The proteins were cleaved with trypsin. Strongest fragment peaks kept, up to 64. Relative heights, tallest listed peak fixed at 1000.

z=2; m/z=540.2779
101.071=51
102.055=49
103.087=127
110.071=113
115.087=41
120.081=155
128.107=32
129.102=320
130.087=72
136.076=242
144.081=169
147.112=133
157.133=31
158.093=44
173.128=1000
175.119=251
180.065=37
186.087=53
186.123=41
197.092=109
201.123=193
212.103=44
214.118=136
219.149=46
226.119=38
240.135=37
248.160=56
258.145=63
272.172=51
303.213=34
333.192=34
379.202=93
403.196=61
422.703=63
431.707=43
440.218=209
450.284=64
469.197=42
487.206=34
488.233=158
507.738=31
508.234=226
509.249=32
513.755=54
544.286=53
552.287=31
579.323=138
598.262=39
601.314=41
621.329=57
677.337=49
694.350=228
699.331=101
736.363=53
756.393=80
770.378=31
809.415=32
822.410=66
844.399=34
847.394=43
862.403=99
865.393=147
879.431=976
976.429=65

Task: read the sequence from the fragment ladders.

A precursor at m/z 540.2779 with charge 2+ means a neutral mass of 1078.541 Da.

From the C-terminus, the y series, with water plus one proton (19.018) as its origin:
y1 175.119: +156.101 = R
y2 303.213: +128.094 = K
y3 450.284: +147.071 = F
y4 579.323: +129.039 = E
y5 694.350: +115.027 = D
y6 822.410: +128.060 = Q
y7 879.431: +57.021 = G
What is left from the last y ion to MH+: 200.12 = a gap that could be L/I + S, or T + V

From a start of one proton (1.007), the b ions read from the N-terminal end:
b2 201.123: +200.116 = a gap that could be L/I + S, or T + V
b3 258.145: +57.022 = G

Result: [200.116]GQDEFKR, incomplete where a mass is shown.

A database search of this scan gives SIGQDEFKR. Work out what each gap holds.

Gap 200.116 -> SI (200.116)
The peptide's calculated mass is 1078.541 Da.

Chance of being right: 99%
Fragment ions: 175.119 is y1 +R; 303.213 is y2 +K; 450.284 is y3 +F; 579.323 is y4 +E; 694.350 is y5 +D; 822.410 is y6 +Q; 879.431 is y7 +G; 440.218 is y7²⁺; 201.123 is b2 +SI; 258.145 is b3 +G; 158.093 is y1-NH3; 403.196 is y6-NH3²⁺; 862.403 is y7-NH3; 431.707 is y7-NH3²⁺; 240.135 is b3-H2O; 173.128 is a2; 186.087 is internal GQ; 101.071 is Imm-Q; 102.055 is Imm-E; 120.081 is Imm-F